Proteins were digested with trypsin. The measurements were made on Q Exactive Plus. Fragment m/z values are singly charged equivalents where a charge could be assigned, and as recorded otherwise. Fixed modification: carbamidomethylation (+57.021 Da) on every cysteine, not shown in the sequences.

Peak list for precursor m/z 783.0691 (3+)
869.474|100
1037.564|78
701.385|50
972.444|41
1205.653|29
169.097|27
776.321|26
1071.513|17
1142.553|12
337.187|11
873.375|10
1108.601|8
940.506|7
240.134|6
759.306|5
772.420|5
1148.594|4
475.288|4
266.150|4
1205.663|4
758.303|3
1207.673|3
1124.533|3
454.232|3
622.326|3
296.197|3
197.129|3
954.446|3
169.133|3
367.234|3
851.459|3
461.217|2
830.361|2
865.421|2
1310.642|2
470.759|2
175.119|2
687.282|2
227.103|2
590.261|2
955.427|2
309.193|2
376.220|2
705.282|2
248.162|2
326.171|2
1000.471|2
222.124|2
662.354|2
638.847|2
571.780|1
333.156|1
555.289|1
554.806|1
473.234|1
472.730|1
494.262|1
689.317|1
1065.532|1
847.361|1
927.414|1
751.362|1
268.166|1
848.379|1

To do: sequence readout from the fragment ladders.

The precursor appears at m/z 783.0691 with charge 3+; its neutral mass is 2346.185 Da.

y ladder, read from the C-terminal end, beginning with water plus a proton (19.018):
y2 248.162: +229.144 = a gap that may be K + T (this step gives no order)
y3 376.220: +128.058 = Q
y4 475.288: +99.068 = V
y6 701.385: +226.097 = a gap that may be E + P (this step gives no order)
y7 772.420: +71.035 = A
y8 869.474: +97.054 = P
y9 940.506: +71.032 = A
y10 1037.564: +97.058 = P
y11 1108.601: +71.037 = A
y12 1205.653: +97.052 = P
Going from the last y ion to the whole peptide (MH+): 1141.54 = a gap of unknown composition

For the b series, read from the N-terminus and start from a proton (1.007):
b 333.156: +332.149 = a gap of unknown composition
b 461.217: +128.061 = Q
b 590.261: +129.044 = E
b 705.282: +115.021 = D
b 776.321: +71.039 = A
b 873.375: +97.054 = P
b 972.444: +99.069 = V
b 1071.513: +99.069 = V
b 1142.553: +71.040 = A
b 1310.642: +168.089 = a gap that may be A + P (this step gives no order)

What the steps support is {332.149}QEDAPVVAPAPAPA{226.097}VQ{229.144}; they leave the rest open.

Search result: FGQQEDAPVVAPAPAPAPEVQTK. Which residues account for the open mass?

Gap 332.149 -> FGQ (332.148)
Gap 226.097 -> PE (226.095)
Gap 229.144 -> TK (229.143)
Calculated mass 2346.186 Da; observed 2346.185 Da.

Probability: 99%
Identified fragments: int(AP) at 169.097 | int(PV-CO) at 169.133 | int(PV) at 197.129 | int(PE) at 227.103 | int(APA) at 240.134 | y2 at 248.162 | int(PAP) at 266.150 | int(APV) at 268.166 | int(PVV) at 296.197 | int(PEV) at 326.171 | b3 at 333.156 | int(APAP) at 337.187 | int(APVV) at 367.234 | y3 at 376.220 | int(PEVQ) at 454.232 | b4 at 461.217 | y9^2 at 470.759 | y4 at 475.288 | int(PAPEV) at 494.262 | y11^2 at 554.806 | b5 at 590.261 | y13^2 at 638.847 | y6 at 701.385 | b6 at 705.282 | y7 at 772.420 | b7 at 776.321 | y8-H2O at 851.459 | y8 at 869.474 | b8 at 873.375 | y9 at 940.506 | b9 at 972.444 | y10 at 1037.564 | b10 at 1071.513 | y11 at 1108.601 | b11-H2O at 1124.533 | b11 at 1142.553 | y12 at 1205.653 | b13 at 1310.642